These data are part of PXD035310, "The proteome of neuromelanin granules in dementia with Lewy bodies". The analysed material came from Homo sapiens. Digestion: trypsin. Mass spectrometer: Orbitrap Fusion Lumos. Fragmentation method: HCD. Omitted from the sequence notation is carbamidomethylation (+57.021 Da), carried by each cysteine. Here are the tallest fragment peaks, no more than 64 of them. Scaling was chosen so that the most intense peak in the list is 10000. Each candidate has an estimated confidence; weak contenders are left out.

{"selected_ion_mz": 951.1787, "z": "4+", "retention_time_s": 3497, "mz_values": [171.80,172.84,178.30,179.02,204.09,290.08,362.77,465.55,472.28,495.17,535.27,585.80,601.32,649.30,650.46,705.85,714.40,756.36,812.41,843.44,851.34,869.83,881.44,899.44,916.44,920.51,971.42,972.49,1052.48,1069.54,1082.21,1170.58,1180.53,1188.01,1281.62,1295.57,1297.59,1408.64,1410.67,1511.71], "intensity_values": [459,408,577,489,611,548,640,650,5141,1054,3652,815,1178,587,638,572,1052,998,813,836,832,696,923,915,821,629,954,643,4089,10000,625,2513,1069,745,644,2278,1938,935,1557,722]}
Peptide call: EVTKGPAESPDEGITTTEGEGECEQTPEELEPVEK (probable, 90%)
Modifications: only the fixed ones; Monoisotopic mass: 3800.6946 Da; Matched intensity: 67%; Organism: Homo sapiens; Observed mass: 3800.686 Da; Stretches of unproven order: E1-E8, P10-G13, T16-C23, E24-Q25, P32-K35
Assignments:
- y9, 1069.54
- y4, 472.28
- y9++, 535.27
- y10, 1170.58
- b13, 1297.59
- b14, 1410.67
- y5, 601.32
- y6, 714.40
- b15++, 756.36
- y17-H2O++, 971.42
- b9-H2O, 881.44
- b9, 899.44
- y7, 843.44
- y10++, 585.80
- b8, 812.41
- b23++, 1188.01
- b15, 1511.71
- y11-NH3, 1281.62
- y8, 972.49
- b13++, 649.30
- internal EC, 290.08
Probably co-isolated: TDDYLDQPCYETINR (2+, m/z 951.91): b4 495.17, b7 851.34, y8 1052.48, y9 1180.53, y10 1295.57